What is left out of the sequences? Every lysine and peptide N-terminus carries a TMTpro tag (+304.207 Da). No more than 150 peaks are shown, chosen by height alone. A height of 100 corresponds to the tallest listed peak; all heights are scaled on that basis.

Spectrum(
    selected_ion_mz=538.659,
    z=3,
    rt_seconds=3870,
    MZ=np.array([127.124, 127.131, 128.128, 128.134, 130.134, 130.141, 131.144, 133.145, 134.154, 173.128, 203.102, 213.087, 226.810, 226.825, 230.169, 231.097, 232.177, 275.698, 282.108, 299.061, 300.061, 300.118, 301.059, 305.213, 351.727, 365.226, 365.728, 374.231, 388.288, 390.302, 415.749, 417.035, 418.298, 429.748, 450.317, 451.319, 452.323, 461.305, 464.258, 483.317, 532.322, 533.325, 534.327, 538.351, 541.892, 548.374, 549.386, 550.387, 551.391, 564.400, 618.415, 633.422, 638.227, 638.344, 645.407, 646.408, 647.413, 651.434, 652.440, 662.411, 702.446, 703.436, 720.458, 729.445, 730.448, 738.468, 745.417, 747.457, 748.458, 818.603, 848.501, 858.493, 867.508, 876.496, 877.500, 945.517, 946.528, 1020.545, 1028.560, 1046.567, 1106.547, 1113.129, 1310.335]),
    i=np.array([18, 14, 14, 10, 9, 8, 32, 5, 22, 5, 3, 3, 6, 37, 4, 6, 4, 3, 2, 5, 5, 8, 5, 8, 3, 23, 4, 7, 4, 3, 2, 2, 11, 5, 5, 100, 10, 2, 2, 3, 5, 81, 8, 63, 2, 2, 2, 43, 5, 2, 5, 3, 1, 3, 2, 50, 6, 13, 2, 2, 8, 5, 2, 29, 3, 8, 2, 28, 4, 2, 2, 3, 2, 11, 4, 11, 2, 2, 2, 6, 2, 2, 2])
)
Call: LDITESTVK 0.99
Modifications: only the fixed ones
Matched intensity: 71%
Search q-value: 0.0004
Peak labels: y1 at 451.319; y2 at 550.387; y2++ at 275.698; y3 at 651.434; y4 at 738.468; y5 at 867.508; b1 at 418.298; b2 at 533.325; b3 at 646.408; b4 at 747.457; b5 at 876.496; y3-H2O at 633.422; y4-H2O at 720.458; y7-H2O++ at 532.322; b4-H2O at 729.445; b5-H2O at 858.493; b6-H2O at 945.517; b7-H2O at 1046.567; a1 at 390.302; a3 at 618.415; a5 at 848.501; TE-CO internal at 203.102; TE-H2O internal at 213.087; TE internal at 231.097; intact tag at 305.213; reporter at 127.124; reporter at 127.131; reporter at 128.128; reporter at 128.134; reporter at 130.134; reporter at 130.141; reporter at 131.144; reporter at 133.145; reporter at 134.154; y1 isotope at 452.323; b2 isotope at 534.327; y2 isotope at 551.391; b3 isotope at 647.413; y3 isotope at 652.440; b4-H2O isotope at 730.448; b4 isotope at 748.458; b5 isotope at 877.500; b6-H2O isotope at 946.528

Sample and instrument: Protein cleavage by trypsin. Instrument used: Orbitrap Fusion Lumos.